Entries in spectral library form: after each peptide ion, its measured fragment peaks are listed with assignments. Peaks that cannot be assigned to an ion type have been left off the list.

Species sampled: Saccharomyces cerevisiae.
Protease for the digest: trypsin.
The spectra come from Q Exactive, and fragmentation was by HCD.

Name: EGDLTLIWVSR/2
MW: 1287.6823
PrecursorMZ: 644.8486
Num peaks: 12
175.118 374 y1
215.138 117 int(LT)
262.149 132 y2
284.087 208 b3-H2O
302.098 444 b3
361.218 111 y3
397.170 104 b4-H2O
498.215 118 b5-H2O
547.299 999 y4
660.380 853 y5
773.463 807 y6
874.513 786 y7
Posterior probability: 0.99